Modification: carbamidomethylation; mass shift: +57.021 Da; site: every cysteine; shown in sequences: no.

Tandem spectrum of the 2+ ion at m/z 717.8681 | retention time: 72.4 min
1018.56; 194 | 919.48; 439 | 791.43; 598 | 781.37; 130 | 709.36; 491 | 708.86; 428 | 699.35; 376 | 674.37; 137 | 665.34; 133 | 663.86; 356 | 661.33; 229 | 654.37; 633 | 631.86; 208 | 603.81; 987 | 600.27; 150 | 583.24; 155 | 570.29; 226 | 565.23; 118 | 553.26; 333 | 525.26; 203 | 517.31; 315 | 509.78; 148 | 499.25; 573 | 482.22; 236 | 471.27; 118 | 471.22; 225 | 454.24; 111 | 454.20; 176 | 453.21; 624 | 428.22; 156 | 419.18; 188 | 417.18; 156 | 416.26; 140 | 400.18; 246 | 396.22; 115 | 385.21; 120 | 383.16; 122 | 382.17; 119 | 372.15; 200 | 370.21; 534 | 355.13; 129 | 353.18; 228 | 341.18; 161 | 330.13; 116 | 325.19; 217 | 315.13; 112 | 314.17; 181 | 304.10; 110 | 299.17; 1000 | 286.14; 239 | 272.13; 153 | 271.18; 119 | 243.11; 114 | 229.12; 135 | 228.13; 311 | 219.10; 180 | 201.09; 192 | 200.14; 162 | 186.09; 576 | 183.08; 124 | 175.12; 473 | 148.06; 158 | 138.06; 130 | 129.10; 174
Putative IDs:
1. IDGMVQHHTGALR: 99%
Modified residues: none | Elemental formula: C60H99N21O18S | Calculated monoisotopic mass: 1433.7198 Da | Mass error: +1.3 ppm | Cleavage: one end was not made by the enzyme | Residues whose order the peaks leave open: G10-L12
Matched peaks: 175.12 [y1]; 416.26 [y4]; 517.31 [y5]; 654.37 [y6]; 791.43 [y7]; 396.22 [y7++]; 919.48 [y8]; 1018.56 [y9]; 509.78 [y9++]; 603.81 [y11++]; 661.33 [y12++]; 229.12 [b2]; 286.14 [b3]; 417.18 [b4]; 781.37 [b7]; 271.18 [y2-NH3]; 708.86 [p-H2O++]; 709.36 [p-NH3++]; 304.10 [int(DGM)]

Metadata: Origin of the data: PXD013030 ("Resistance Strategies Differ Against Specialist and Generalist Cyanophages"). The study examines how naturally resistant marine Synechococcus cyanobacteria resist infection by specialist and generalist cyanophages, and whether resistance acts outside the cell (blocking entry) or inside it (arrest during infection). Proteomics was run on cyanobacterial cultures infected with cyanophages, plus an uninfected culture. Digestion: trypsin. How were the spectra acquired? On Q Exactive, using HCD.